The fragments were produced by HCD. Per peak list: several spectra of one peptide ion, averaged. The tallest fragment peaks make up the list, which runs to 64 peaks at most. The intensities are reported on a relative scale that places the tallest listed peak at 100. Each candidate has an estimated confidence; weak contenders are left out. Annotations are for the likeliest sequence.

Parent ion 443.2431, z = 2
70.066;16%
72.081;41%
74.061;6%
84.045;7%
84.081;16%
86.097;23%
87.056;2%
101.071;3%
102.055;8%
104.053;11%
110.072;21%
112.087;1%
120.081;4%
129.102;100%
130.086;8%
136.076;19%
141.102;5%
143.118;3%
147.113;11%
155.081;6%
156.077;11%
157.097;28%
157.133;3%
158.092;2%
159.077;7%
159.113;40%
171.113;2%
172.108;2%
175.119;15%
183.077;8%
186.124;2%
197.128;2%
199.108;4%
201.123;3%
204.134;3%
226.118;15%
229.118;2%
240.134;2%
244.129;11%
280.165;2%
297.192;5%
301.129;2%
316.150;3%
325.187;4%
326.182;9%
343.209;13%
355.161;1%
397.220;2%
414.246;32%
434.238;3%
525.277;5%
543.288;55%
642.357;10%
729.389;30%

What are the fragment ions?
175.119 is y1 +R | 414.246 is y4 +APA | 642.357 is y6 +VE | 729.389 is y7 +S | 157.097 is b2 +GV | 244.129 is b3 +S | 158.092 is y1-NH3 | 326.182 is y3-NH3 | 397.220 is y4-NH3 | 226.118 is b3-H2O | 325.187 is b4-H2O | 129.102 is a2 | 434.238 is p-H2O^2 | 201.123 is internal VE-CO | 229.118 is internal VE | 240.134 is internal APA | 316.150 is internal SVE | 70.066 is imm P | 72.081 is imm V | 84.045 is imm E-H2O | 102.055 is imm E | 112.087 is imm R-NH3

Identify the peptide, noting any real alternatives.
* GVSVEAPAR, 0.99

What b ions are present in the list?
b2 and b3.

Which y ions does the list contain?
y1, y4, y6 and y7.

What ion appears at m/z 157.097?
Ion: b2. m/z: 157.097. Corresponds to the first 2 residues (GV), charge 1+.